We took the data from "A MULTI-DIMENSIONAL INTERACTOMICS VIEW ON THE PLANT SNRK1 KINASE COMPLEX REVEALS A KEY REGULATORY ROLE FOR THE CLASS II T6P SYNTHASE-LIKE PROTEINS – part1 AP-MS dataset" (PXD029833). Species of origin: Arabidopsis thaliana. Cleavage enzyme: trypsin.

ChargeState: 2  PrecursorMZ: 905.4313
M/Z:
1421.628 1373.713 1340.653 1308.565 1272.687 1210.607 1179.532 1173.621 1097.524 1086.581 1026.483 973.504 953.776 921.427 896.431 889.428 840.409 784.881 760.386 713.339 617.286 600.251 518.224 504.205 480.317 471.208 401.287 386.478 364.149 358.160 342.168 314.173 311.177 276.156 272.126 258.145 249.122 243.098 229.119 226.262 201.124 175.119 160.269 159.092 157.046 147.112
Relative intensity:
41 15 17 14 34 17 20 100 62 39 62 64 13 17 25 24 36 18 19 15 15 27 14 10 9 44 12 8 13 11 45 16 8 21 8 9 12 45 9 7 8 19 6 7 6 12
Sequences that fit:
#1 [+42.0106]-AEVEEIAHEEQNIEK, probability 0.99
Modified residues: acetylation on the N-terminus | Elemental formula: C76H120N20O31 | Monoisotopic mass: 1808.8428 Da | Share of listed intensity explained: 52% | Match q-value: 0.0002
Peaks accounted for: y1 147.112, internal-EV-28 201.124, internal-EV 229.119, b2 243.098, y2-18 258.145, y2 276.156, a3 314.173, b3 342.168, internal-EVE 358.160, b4 471.208, b5 600.251, b6 713.339, y6 760.386, y7 889.428, parent-18^2+ 896.431, b8 921.427, y8 1026.483, y9 1097.524, b10 1179.532, y10 1210.607, b12 1421.628